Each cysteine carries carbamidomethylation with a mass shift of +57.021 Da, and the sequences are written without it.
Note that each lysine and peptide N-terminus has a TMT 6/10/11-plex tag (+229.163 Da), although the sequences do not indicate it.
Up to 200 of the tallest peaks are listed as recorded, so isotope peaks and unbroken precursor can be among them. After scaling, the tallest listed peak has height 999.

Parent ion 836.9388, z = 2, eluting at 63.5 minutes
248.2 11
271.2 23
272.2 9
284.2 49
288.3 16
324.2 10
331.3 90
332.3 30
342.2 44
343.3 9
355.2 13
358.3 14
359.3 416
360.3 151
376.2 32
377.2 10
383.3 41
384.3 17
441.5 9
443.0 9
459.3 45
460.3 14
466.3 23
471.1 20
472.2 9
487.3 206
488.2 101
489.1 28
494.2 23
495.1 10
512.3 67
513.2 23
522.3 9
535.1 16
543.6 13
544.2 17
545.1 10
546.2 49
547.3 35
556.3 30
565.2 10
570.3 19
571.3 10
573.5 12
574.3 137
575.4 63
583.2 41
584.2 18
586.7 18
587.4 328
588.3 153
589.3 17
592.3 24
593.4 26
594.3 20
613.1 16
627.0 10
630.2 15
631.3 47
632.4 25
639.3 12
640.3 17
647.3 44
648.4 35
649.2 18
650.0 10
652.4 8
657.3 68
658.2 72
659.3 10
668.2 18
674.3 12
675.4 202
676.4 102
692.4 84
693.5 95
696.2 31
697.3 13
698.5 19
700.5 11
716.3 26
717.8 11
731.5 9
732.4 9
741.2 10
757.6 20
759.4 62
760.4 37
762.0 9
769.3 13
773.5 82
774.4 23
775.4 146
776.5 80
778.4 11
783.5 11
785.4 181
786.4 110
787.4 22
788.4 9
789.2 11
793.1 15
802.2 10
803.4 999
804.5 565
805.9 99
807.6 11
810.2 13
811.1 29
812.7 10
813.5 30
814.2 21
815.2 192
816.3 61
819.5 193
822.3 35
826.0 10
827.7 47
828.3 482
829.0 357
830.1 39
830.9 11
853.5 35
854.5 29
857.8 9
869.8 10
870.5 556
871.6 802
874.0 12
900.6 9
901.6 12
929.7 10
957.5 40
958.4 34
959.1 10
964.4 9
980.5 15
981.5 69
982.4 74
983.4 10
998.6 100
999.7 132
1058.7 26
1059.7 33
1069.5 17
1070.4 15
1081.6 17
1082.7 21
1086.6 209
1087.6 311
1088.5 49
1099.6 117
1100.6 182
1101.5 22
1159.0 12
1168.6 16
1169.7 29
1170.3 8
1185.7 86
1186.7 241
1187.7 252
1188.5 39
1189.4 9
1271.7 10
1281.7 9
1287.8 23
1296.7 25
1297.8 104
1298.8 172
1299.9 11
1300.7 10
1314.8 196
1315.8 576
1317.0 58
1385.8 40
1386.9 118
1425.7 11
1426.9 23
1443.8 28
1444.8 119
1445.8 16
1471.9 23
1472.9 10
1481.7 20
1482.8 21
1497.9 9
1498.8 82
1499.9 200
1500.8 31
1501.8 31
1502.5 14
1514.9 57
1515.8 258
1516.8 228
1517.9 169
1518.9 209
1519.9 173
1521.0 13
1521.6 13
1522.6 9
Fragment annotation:
271.2 → y_2-NH3
331.3 → a_1
342.2 → y_3-NH3
359.3 → y_3 or b_1
459.3 → a_2
487.3 → b_2
556.3 → b_3-H2O
574.3 → b_3
575.4 → b_3 iso1
587.4 → y_5
588.3 → y_5 iso1
647.3 → a_4
657.3 → b_4-H2O
675.4 → b_4
676.4 → b_4 iso1
773.5 → y_7
774.4 → y_7 iso1
775.4 → a_5
785.4 → b_5-H2O
803.4 → b_5
804.5 → b_5 iso1
828.3 → precursor-H2O++
853.5 → y_8-NH3
870.5 → y_8
957.5 → b_7
981.5 → y_9-NH3
998.6 → y_9
1086.6 → b_8
1099.6 → y_10
1169.7 → y_11-NH3
1185.7 → b_9
1186.7 → y_11
1297.8 → y_12-NH3 or b_10-NH3
1314.8 → y_12 or b_10
1385.8 → b_11
1498.8 → b_12
Suggested sequence: EQSTQPGEVEALR
Confidence in the match: 99%
Other contenders: none in contention
PTMs: only the fixed ones | Calculated monoisotopic mass: 1671.8631 Da | Precursor mass error: -0.0 ppm | Explained intensity: 43% | Bond coverage: 10 of 12 | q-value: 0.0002 | From protein: Uncharacterized protein (PAPYR_6897, A0ABQ8UGV2) | Protein positions: 1505-1517 | Species: Paratrimastix pyriformis | Order taken from the database: E1-Q2, E10-A11

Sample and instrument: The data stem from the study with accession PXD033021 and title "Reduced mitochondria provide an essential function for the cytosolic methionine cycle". Sample source (organism): Paratrimastix pyriformis. Experimental condition: material: cells; tmt channels: differential centrifugation subcellular fractions (LOPIT). The proteins had been digested by trypsin. Which instrument and fragmentation? Orbitrap Fusion and CID. The fragment scans are low resolution (about ±0.5 m/z).